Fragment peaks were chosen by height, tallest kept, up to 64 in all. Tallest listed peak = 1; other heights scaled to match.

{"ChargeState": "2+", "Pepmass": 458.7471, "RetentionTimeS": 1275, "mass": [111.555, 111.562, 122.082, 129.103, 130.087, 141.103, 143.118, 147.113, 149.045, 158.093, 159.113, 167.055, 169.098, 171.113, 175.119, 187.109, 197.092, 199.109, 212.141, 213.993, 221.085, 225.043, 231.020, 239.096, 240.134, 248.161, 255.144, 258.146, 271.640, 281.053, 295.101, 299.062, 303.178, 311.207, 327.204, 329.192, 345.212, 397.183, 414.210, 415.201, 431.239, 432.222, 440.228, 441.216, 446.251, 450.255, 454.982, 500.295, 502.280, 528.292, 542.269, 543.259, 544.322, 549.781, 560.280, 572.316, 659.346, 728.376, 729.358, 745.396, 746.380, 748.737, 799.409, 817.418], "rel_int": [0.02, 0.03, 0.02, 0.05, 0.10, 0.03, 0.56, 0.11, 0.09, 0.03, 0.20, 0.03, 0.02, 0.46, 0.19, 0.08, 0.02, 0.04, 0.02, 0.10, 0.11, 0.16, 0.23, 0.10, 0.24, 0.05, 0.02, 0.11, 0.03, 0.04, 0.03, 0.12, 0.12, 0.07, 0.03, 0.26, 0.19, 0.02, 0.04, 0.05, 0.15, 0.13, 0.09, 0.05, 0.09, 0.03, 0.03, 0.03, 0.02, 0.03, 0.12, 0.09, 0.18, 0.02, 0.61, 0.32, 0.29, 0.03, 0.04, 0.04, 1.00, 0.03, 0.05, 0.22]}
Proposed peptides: {"VASVQQ[+0.9840]QR": 0.65, "VASVQ[+0.9840]QQR": 0.25, "VASVQQQ[+0.9840]R": 0.05}
Source protein: Perilipin-3 (PLIN3, O60664)
Organism: Homo sapiens
Ion assignments (top candidate):
ion	m/z
a2	143.12
y1-NH3	158.09
int SV-CO	159.11
int SV-H2O	169.10
b2	171.11
y1	175.12
int SV	187.11
b3-H2O	240.13
b3	258.15
y2	303.18
y3-H2O	414.21
y3	432.22
y4-H2O	542.27
y4	560.28
y5	659.35
y6-H2O	728.38
y6-NH3	729.36
y6	746.38
y7-H2O	799.41
y7	817.42

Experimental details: Organism(s): Homo sapiens. Precursors were fragmented using HCD.